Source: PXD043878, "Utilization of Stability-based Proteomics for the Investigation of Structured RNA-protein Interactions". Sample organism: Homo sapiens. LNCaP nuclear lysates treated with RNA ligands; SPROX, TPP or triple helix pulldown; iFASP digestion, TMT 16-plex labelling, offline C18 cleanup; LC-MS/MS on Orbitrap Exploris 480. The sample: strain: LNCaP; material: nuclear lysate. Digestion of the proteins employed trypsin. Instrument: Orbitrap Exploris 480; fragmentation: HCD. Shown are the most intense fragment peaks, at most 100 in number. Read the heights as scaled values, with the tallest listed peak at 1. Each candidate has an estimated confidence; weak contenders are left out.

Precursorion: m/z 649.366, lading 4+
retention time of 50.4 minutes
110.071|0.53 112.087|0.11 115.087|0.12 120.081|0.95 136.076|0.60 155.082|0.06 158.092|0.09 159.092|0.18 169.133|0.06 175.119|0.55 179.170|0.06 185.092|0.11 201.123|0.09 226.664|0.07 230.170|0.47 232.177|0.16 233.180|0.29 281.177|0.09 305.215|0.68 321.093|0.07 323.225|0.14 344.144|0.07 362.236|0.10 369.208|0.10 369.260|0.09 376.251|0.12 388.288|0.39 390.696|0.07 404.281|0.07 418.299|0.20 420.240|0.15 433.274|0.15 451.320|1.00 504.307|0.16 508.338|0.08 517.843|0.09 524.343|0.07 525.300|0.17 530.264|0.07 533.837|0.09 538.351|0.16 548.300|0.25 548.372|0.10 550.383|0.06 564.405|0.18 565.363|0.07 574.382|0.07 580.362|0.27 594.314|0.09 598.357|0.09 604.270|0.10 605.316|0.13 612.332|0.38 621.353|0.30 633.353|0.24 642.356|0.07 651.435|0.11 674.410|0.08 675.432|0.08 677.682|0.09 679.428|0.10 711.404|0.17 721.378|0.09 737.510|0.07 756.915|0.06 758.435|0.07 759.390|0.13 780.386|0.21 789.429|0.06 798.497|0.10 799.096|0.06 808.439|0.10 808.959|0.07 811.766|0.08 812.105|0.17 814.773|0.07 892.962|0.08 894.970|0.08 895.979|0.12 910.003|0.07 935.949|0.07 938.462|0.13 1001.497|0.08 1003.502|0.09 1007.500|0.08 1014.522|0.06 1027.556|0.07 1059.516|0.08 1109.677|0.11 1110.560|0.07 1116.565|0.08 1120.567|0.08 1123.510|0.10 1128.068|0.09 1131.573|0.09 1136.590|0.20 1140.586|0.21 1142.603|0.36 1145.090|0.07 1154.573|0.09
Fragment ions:
y1+ 451.320
y2+ 564.405
y3+ 679.428
y6++ 524.343
b1+ 362.236
b2+ 525.300
b3+ 612.332
b15+++ 677.682
b3-H2O+ 594.314
int. IVR 369.260
immonium R-NH3 112.087
immonium F 120.081
immonium Y 136.076
cleaved tag 305.215
Candidate peptides:
* (tmtpro)-GYSFTTTAEREIVRDIK(tmtpro) (near certain, 99%)
Mods: a TMTpro tag on the N-terminus and a TMTpro tag on K17
Chemical formula: C103[13C]14H190N26[15N]4O35
Monoisotopic mass: 2593.4361 Da
Cleavages seen: 7 of 16
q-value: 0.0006
Observed mass: 2593.435 Da
Order taken from the database: F4-E11, I12-R14